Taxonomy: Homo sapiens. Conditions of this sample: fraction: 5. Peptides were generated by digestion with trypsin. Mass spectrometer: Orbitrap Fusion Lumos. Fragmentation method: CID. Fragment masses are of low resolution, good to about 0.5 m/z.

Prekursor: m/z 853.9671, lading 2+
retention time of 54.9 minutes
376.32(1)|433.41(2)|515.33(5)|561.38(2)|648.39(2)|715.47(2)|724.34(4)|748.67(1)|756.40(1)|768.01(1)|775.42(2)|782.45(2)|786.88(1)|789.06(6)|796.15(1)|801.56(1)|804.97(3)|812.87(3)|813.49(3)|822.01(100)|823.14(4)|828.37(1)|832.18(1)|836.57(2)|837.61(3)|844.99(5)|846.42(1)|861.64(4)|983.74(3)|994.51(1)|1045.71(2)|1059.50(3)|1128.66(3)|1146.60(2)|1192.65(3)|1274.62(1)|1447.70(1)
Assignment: (+229.16)-VADM(+15.99)ALHYANK(+229.16)
Assignment confidence: secure, 99%
Modified residues: a TMT 6/10/11-plex tag on the N-terminus, oxidation on M4 and a TMT 6/10/11-plex tag on K11
Chemical formula: C70[13C]8H125N17[15N]2O21S
Bonds covered: 5 of 10
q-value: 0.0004
Protein: T-complex protein 1 subunit theta (CCT8, P50990)
Protein's organism: Homo sapiens
Measured neutral mass: 1705.920 Da
Fragment assignments: 376.32 -> y1 | 515.33 -> b3 | 561.38 -> y3 | 724.34 -> y4 | 844.99 -> parent-H2O(2+) | 861.64 -> y5 | 983.74 -> b7 | 1128.66 -> b8-H2O | 1146.60 -> b8 | 1192.65 -> y8